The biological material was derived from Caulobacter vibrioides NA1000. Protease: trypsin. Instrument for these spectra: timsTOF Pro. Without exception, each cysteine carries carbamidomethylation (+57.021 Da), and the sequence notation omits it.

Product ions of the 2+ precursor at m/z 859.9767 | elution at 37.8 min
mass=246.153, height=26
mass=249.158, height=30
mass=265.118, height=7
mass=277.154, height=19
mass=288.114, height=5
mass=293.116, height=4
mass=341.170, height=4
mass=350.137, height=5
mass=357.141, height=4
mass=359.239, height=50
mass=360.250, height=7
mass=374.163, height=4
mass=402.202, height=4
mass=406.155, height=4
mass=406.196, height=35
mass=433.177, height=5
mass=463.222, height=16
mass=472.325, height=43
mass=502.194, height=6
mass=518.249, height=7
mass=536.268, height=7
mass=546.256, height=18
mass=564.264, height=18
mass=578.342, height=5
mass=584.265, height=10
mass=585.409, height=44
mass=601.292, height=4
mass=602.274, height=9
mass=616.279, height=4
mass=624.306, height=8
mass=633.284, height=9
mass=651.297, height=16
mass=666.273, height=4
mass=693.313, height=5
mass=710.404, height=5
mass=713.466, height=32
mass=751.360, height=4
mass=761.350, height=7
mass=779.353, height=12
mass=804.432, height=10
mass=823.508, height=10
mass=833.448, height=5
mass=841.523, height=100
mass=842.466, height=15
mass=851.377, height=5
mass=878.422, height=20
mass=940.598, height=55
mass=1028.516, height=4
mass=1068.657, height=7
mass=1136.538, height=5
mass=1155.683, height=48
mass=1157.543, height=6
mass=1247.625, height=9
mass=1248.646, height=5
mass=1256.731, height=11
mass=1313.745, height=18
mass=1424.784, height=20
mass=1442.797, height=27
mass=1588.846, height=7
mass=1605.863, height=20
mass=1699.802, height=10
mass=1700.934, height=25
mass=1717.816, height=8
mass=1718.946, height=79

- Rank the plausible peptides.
  1. IYEGTSQVQQLIIAR (0.99)

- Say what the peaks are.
  y7 = 841.523; p = 1718.946; y8 = 940.598; y3 = 359.239; y10 = 1155.683; y5 = 585.409; y4 = 472.325; b3 = 406.196; y6 = 713.466; a2 = 249.158; y13 = 1442.797; y2 = 246.153; y13-18 = 1424.784; b8 = 878.422; y14 = 1605.863; b2 = 277.154; y12 = 1313.745; b5 = 564.264; b5-18 = 546.256; b6 = 651.297; b4 = 463.222; b7 = 779.353; y11 = 1256.731; b11 = 1247.625; b6-18 = 633.284; y9 = 1068.657; a5 = 536.268; b7-18 = 761.350; y14-17 = 1588.846; int YEG = 350.137; y10^2+ = 578.342; a7 = 751.360